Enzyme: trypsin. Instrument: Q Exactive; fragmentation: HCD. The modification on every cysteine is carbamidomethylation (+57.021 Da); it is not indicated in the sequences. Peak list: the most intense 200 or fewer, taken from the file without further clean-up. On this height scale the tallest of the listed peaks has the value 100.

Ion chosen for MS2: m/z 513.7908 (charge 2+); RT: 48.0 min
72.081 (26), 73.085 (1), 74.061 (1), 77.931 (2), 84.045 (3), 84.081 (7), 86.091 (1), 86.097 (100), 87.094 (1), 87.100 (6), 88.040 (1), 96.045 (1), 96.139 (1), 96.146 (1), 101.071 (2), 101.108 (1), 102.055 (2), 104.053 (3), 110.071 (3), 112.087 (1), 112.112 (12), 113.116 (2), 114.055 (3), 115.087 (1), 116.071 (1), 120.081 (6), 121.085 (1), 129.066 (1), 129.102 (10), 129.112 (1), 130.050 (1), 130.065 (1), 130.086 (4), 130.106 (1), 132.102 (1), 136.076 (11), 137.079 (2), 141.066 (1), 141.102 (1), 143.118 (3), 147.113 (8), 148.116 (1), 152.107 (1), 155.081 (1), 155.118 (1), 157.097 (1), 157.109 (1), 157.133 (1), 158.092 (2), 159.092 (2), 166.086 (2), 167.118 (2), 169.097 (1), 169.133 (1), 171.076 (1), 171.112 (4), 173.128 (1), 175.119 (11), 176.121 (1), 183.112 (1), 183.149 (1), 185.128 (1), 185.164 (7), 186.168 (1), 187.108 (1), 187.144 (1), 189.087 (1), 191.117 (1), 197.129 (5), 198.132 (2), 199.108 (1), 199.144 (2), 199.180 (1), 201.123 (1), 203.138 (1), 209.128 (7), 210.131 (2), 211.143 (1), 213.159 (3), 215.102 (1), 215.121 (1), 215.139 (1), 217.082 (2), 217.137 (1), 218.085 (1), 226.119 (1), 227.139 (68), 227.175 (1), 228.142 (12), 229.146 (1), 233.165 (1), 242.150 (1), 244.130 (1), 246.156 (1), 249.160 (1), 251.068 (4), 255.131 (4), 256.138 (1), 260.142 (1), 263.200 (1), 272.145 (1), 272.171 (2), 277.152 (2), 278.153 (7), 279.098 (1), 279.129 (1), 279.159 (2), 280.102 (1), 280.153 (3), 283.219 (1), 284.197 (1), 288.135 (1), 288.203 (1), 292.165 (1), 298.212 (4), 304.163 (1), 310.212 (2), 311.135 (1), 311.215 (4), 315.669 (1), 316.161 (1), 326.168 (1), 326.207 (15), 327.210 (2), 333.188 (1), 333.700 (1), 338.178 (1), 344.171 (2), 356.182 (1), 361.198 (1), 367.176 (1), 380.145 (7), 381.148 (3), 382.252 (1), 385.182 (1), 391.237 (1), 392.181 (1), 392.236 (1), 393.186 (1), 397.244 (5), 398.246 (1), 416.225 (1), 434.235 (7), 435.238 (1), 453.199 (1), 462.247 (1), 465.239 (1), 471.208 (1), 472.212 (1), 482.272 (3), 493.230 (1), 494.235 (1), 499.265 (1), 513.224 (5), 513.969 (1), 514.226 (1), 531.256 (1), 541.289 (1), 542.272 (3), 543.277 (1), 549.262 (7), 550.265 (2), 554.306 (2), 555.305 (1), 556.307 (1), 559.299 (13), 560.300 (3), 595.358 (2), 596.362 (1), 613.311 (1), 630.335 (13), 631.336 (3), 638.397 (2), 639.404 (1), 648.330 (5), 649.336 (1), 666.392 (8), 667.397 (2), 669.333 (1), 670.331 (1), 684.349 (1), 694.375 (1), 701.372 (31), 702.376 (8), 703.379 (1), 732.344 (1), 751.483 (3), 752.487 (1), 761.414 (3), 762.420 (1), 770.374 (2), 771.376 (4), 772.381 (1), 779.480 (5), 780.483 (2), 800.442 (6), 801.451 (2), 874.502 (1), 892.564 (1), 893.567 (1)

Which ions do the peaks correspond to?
[(175.119, "y1"), (361.198, "y2"), (462.247, "y3"), (559.299, "y4"), (280.153, "y4²⁺"), (630.335, "y5"), (315.669, "y5²⁺"), (701.372, "y6"), (800.442, "y7"), (114.055, "b1"), (227.139, "b2"), (326.207, "b3"), (397.244, "b4"), (157.109, "y1-H2O"), (158.092, "y1-NH3"), (344.171, "y2-NH3"), (541.289, "y4-H2O"), (542.272, "y4-NH3"), (613.311, "y5-NH3"), (684.349, "y6-NH3"), (209.128, "b2-H2O"), (199.144, "a2"), (298.212, "a3"), (141.102, "internal-AP-CO"), (143.118, "internal-VA-CO"), (169.097, "internal-AP"), (171.112, "internal-VA"), (185.164, "internal-LV-CO"), (199.108, "internal-PT"), (213.159, "internal-LV"), (242.150, "internal-VAA"), (284.197, "internal-LVA"), (288.135, "internal-TW"), (72.081, "V immonium"), (74.061, "T immonium"), (86.097, "L/I immonium"), (112.087, "R-NH3 immonium"), (129.112, "R immonium"), (159.092, "W immonium"), (73.085, "V immonium isotope"), (87.100, "L/I immonium isotope"), (176.121, "y1 isotope"), (186.168, "internal-LV-CO isotope"), (210.131, "b2-H2O isotope"), (228.142, "b2 isotope"), (229.146, "b2 2nd isotope"), (327.210, "b3 isotope"), (398.246, "b4 isotope"), (543.277, "y4-NH3 isotope"), (560.300, "y4 isotope"), (631.336, "y5 isotope"), (702.376, "y6 isotope"), (703.379, "y6 2nd isotope"), (801.451, "y7 isotope")]

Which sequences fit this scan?
#1 [Acetyl]-ALVAAPTWR, 99%

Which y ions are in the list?
y1, y2, y3, y4, y5, y6 and y7.

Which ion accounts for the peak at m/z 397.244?
The m/z 397.244 peak is b4, meaning the first 4 residues (ALVA), charge 1+.

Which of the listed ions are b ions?
b1, b2, b3 and b4.